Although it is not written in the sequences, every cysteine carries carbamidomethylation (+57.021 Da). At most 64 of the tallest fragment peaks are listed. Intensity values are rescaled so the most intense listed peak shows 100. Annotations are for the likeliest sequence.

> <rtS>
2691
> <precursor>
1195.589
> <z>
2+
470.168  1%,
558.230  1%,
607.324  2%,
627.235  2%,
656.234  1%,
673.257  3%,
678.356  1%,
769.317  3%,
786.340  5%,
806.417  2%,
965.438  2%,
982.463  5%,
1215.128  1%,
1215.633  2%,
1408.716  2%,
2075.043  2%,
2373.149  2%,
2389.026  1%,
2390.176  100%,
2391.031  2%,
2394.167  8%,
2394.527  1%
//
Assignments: 470.168 b4-NH3+, 558.230 b5+, 607.324 y5+, 656.234 b6-NH3+, 673.257 b6+, 678.356 y6+, 769.317 b7-NH3+, 786.340 b7+, 806.417 y8+, 965.438 b9-NH3+, 982.463 b9+, 1408.716 y14+, 2075.043 y21+, 2390.176 precursor+
Peptide call: WEGNADLPVPAYATVGAAGFDLR [probable]
Modified residues: none; Chemical formula: C109H160N28O33; Calculated mass: 2389.1703 Da; Matched intensity: 87%; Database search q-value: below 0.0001; From protein: Deoxyuridine 5'-triphosphate nucleotidohydrolase (dut, B8GVZ0); Neutral mass: 2389.163 Da

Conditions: The analysed material came from Caulobacter vibrioides NA1000. Conditions of this sample: strain: NA1000; material: whole cells. The digestion used trypsin. Spectrometer: timsTOF Pro.